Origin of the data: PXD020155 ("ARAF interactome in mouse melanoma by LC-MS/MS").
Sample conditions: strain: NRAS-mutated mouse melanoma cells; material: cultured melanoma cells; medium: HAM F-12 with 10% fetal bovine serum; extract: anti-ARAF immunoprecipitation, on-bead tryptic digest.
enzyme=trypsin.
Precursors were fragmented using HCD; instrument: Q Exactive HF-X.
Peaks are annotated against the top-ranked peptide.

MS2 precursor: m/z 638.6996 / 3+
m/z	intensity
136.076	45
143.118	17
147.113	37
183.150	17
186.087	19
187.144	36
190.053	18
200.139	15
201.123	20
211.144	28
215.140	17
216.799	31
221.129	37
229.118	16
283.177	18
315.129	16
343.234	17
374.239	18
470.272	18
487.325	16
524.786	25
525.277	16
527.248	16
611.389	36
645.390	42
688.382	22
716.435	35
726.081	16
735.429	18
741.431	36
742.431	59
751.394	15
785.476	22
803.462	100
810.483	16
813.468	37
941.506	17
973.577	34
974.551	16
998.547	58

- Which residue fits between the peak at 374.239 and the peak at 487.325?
  Spacing 113.086 -> leucine or isoleucine (L/I), residue mass 113.084.

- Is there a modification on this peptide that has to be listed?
  No reportable modification.

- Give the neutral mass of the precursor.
  Evaluating 3 × (m/z − 1.00728) gives 1913.077 Da.

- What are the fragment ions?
  803.462 y9, 742.431 b6, 998.547 b9, 645.390 y7, 147.113 y1, 813.468 b7, 611.389 b5, 716.435 y8, 973.577 y11, 785.476 a7, 201.123 int(LS), 186.087 int(QG), 374.239 y4, 229.118 int(DL), 487.325 y5

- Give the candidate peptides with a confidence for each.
  LRDLLMAQGLSASALGGLK
Reliability: 99%
Alternative assignments: nothing close